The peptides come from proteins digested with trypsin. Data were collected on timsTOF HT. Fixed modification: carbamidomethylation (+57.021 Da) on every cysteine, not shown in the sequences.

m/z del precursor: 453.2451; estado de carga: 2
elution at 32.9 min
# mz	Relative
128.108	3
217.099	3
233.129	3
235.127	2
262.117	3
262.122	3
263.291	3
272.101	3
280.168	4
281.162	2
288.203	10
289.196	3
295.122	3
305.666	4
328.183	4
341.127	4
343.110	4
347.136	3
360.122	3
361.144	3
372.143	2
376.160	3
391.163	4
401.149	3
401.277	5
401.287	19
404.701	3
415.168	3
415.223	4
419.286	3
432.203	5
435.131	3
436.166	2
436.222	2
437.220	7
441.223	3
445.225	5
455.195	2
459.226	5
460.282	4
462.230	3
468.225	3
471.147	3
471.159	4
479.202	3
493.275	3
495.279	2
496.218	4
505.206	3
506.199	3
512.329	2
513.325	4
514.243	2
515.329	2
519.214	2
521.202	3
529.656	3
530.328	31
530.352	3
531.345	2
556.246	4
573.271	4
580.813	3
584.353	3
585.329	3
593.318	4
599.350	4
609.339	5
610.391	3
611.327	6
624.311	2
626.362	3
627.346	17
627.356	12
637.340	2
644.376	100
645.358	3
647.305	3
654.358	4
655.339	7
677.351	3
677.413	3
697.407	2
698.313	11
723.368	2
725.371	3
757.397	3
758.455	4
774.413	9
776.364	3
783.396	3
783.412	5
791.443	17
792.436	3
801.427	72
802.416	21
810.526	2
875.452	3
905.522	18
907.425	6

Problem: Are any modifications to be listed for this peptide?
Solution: No, none to report.

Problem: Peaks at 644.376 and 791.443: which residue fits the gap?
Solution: The gap equals 147.067 and corresponds to phenylalanine (F), which has a residue mass of 147.068.

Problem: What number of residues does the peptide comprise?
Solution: It contains 7 residues.

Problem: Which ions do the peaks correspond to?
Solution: 288.20 -> y_2; 401.29 -> y_3; 530.33 -> y_4; 644.38 -> y_5; 791.44 -> y_6; 262.12 -> b_2; 376.16 -> b_3; 505.21 -> b_4; 512.33 -> y_4-H2O; 626.36 -> y_5-H2O; 627.35 -> y_5-NH3; 774.41 -> y_6-NH3; 391.16 -> internal-FNE

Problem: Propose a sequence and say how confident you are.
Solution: NFNEILR
Estimated confidence: 0.99
Other possibilities: none in contention

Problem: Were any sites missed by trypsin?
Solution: None were missed.